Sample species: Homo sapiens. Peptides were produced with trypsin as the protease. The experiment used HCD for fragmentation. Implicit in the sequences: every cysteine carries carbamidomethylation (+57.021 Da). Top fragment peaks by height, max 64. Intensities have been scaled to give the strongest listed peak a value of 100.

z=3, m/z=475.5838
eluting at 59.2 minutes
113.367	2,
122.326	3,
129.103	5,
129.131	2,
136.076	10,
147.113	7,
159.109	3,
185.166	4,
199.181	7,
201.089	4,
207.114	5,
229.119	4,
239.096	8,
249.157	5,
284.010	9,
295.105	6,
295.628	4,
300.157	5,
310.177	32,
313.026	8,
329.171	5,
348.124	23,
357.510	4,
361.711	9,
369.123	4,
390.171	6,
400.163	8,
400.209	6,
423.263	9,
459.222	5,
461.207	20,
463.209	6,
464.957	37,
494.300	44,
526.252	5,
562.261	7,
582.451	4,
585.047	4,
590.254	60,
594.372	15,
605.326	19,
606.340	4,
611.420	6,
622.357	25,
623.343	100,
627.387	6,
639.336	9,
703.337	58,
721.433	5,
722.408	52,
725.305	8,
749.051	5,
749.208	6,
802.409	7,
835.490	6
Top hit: SEMLEIVQ(deam)AIYK
Conf.: very strong, 99%
Modifications: deamidation on Q8
Molecular formula: C64H105N13O21S
Theoretical neutral mass: 1423.7269 Da
Error: +1.9 ppm
Protein: Hippocalcin-like protein 1 (HPCAL1, P37235)
Position in protein: 119-130
Residues the ladder does not order: S1-M3
Identified fragments:
* 129.103 = y1-H2O
* 136.076 = Imm-Y
* 147.113 = y1
* 201.089 = Q(deam)A internal
* 229.119 = VQ(deam) internal
* 300.157 = VQ(deam)A internal
* 310.177 = y2
* 348.124 = b3
* 361.711 = y6++
* 423.263 = y3
* 461.207 = b4
* 494.300 = y4
* 590.254 = b5
* 623.343 = y5
* 703.337 = b6
* 722.408 = y6
* 802.409 = b7
* 835.490 = y7